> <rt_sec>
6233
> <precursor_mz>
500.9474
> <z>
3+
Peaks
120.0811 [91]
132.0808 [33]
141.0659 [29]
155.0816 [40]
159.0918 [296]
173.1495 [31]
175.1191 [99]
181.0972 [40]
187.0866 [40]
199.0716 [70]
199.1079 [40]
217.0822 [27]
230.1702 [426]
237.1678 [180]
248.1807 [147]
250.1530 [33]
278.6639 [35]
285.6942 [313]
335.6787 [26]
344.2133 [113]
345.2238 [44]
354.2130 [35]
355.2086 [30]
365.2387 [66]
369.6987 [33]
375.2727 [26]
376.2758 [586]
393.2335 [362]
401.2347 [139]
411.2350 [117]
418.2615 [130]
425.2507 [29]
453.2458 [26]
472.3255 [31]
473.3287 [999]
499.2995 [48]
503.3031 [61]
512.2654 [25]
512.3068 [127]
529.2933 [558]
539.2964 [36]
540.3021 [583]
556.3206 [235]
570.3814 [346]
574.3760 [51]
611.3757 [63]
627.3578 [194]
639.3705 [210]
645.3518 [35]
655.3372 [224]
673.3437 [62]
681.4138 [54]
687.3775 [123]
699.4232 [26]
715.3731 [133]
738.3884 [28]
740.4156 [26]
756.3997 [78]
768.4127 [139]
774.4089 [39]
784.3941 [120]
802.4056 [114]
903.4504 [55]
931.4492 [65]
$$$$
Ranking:
* [TMT6plex]-NGQWSEPPK[TMT6plex] (confidence 0.99)
Elemental formula: C62[13C]8H107N15[15N]2O19
Precursor mass error: +4.4 ppm
Matched intensity: 56%
Neutral mass: 1499.820 Da
Order not shown by the fragments: none
Peaks accounted for:
y1 376.2758
y2 473.3287
y2++ 237.1678
y3 570.3814
y3++ 285.6942
y4 699.4232
b1 344.2133
b2 401.2347
b3 529.2933
b4 715.3731
b5 802.4056
b6 931.4492
y4-H2O 681.4138
b3-NH3 512.2654
b5-H2O 784.3941
a4 687.3775
a5 774.4089
a6 903.4504
internal SE-H2O 199.0716
internal SE 217.0822
immonium W 159.0918
tag ion 230.1702

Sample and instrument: In terms of species, the sample is from Homo sapiens. The sample: material: lung tissue; clinical group: never-smoker lung adenocarcinoma without EGFR or ALK alteration; extract: tryptic peptides, high-pH reversed-phase fraction, global proteome; fraction: 10. Protease for the digest: trypsin. Instrument: Q Exactive; fragmentation: HCD.